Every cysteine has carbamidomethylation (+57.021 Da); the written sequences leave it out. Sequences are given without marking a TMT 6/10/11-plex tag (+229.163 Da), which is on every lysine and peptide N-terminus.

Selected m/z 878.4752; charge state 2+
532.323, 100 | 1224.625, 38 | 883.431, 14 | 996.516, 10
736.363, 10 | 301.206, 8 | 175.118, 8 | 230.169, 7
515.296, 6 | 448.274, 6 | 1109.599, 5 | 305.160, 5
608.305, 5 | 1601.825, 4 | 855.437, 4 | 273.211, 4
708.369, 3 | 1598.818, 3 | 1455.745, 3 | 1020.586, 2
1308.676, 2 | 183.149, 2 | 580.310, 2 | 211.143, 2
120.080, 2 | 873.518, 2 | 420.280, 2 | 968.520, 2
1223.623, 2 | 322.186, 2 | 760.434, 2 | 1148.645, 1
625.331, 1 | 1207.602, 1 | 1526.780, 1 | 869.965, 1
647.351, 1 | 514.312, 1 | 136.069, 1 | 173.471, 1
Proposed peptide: AFCQFILDPIFR
Estimated confidence: 0.99
Modifications: only the fixed ones
Elemental formula: C81[13C]4H127N18[15N]O19S
Share of listed intensity explained: 95%
Bonds covered: 10 of 11
Protein match: Elongation factor 2 (CTHT_0033570, G0S5T7)
Residues: 274-285
Neutral mass: 1754.936 Da
Ions assigned:
mz,ion
532.32,y4+
1224.63,b8+
883.43,b5+
996.52,b6+
736.36,b4+
301.21,b1+
175.12,y1+
230.17,intact tag
515.30,y4-NH3+
448.27,b2+
1109.60,b7+
305.16,y2-NH3+
608.31,b3+
855.44,a5+
273.21,a1+
708.37,a4+
1455.75,y11+
1020.59,y8+
1308.68,y10+
183.15,int. PI-CO
580.31,a3+
211.14,int. PI
120.08,imm. F
873.52,y7+
420.28,a2+
968.52,a6+
322.19,y2+
760.43,y6+
1148.65,y9+
1207.60,b8-NH3+
869.97,precursor-NH3++
647.35,y5+
514.31,y4-H2O+

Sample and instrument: The sample analysed here came from Thermochaetoides thermophila. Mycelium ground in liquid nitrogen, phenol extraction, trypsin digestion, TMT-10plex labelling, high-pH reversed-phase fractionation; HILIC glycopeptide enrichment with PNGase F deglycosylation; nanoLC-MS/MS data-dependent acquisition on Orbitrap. Experimental condition: strain: CGMCC 3.17990; material: mycelium; medium: CCM medium; time: 3 days growth; temperature: 30, 50 and 55 °C mixed in one TMT set; fraction: 12. Digestion: trypsin. How were the spectra acquired? On Q Exactive Plus, using HCD.